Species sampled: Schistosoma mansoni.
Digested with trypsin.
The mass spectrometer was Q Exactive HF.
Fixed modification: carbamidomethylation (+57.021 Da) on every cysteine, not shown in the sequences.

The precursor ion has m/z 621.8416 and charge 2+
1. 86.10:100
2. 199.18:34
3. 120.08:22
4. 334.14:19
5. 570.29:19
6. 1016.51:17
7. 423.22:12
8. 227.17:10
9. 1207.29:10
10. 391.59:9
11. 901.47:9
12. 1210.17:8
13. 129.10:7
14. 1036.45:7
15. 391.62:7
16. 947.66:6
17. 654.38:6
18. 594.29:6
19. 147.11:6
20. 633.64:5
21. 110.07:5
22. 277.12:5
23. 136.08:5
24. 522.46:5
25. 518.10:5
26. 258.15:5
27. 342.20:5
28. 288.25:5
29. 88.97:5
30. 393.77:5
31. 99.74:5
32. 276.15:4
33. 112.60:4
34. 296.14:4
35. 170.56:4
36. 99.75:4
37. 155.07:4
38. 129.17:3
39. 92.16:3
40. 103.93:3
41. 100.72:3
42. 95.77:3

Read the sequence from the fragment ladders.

Precursor (2+) at m/z 621.8416: neutral mass 1241.669 Da.

y series read C-terminus first; origin at water plus a proton (19.018):
y1 147.11: +128.09 = K
y2 276.15: +129.04 = E
y3 423.22: +147.07 = F
y4 570.29: +147.07 = F
y ion 901.47: +331.18 = an unassigned stretch
y ion 1016.51: +115.04 = D
Whole peptide (MH+) minus the last y ion: 226.17 = tentatively L/I + L/I

The b ions, taken from the N-terminus, build up from a proton (1.007):
b2 227.17: +226.16 = tentatively L/I + L/I
b3 342.20: +115.03 = D

Together the steps give <226.16>D<331.18>FFEK, with each open stretch written as its mass.

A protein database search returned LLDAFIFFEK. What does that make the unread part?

226.16 Da is LL, whose residues add up to 226.168.
331.18 Da is AFI, whose residues add up to 331.190.
Total: 1241.670 Da calculated, 1241.669 Da from the precursor.

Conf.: 0.99
Annotated peaks: 147.11 [y1], 276.15 [y2], 423.22 [y3], 570.29 [y4], 901.47 [y7], 1016.51 [y8], 227.17 [b2], 342.20 [b3], 129.10 [y1-H2O], 258.15 [y2-H2O], 199.18 [a2], 277.12 [int FE], 334.14 [int DAF], 86.10 [imm L/I], 120.08 [imm F]